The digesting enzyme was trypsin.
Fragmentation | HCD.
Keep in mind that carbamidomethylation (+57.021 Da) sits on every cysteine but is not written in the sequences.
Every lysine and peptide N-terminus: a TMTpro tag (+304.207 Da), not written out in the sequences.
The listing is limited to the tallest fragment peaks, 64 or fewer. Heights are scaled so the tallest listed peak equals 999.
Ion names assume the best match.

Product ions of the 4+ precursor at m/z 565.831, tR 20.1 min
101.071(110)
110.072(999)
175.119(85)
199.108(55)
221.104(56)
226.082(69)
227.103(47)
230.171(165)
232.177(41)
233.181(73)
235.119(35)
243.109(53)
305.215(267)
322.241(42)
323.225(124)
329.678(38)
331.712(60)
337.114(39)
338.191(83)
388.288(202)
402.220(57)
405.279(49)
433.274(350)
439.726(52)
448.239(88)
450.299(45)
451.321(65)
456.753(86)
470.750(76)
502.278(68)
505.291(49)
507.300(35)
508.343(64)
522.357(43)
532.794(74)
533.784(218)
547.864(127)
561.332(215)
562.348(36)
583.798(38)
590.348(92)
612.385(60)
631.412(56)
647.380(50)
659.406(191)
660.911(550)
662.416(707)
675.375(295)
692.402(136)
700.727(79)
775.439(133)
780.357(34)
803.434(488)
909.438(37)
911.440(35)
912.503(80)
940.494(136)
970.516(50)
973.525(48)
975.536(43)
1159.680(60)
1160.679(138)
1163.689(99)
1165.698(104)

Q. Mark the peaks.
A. 101.07 = Imm-Q | 110.07 = Imm-H | 199.11 = int PE-CO | 227.10 = int PE | 235.12 = int HP | 243.11 = int QN | 305.22 = whole tag | 331.71 = y4++ | 405.28 = a1 | 433.27 = b1 | 451.32 = y1 | 470.75 = b5++ | 508.34 = y2 | 547.86 = y5++ | 561.33 = b2 | 583.80 = b7++ | 612.39 = y6++ | 647.38 = a3 | 659.41 = int PEK | 660.91 = y7++ | 662.42 = y4 | 675.38 = b3 | 775.44 = a4 | 803.43 = b4 | 912.50 = a5 | 940.49 = b5

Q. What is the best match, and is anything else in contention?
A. QQNQHPEKPGGK - secure

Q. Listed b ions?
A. b1, b2, b3, b4, b5 and b7.